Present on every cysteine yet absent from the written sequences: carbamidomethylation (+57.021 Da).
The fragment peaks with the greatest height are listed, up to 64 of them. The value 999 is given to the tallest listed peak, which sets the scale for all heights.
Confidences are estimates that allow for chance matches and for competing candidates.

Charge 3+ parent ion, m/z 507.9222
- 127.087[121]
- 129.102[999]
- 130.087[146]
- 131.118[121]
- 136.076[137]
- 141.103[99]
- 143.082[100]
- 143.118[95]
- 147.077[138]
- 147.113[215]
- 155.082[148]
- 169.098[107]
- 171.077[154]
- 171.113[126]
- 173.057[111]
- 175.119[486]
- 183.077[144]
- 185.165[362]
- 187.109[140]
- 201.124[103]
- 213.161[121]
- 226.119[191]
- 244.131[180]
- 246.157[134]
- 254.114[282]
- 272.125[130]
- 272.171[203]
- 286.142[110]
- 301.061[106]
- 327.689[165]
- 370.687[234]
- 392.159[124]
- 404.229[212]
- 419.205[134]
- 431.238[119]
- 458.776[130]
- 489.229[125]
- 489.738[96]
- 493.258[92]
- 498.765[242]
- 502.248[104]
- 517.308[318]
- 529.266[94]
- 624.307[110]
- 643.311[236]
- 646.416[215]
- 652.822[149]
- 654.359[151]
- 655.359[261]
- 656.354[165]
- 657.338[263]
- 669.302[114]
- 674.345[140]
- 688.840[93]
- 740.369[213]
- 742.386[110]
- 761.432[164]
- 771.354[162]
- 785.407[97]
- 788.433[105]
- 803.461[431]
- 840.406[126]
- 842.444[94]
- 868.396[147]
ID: [+43.0058]-ENRPEQAHLQTR [leaning, 65%]; else none of these [doubtful, 35%]
Neutral mass: 1520.745 Da
Identified fragments: b1 at 173.057; y1 at 175.119; y5++ at 327.689; y3 at 404.229; parent-NH3+++ at 502.248; y4 at 517.308; y5 at 654.359; b5 at 669.302; b7 at 868.396

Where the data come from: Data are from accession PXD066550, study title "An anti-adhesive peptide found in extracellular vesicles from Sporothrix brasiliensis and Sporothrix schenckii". Organism(s): Sporothrix sp. EVs lyophilized, bead-lysed in 8 M urea, reduced (DTT), alkylated (iodoacetamide), trypsin-digested, stage-tip desalted; nanoLC C18 90-min gradient on Orbitrap Exploris 480, DDA with HCD. The peptides come from proteins digested with trypsin. The mass spectrometer used was Orbitrap Exploris 480, with HCD as the fragmentation method.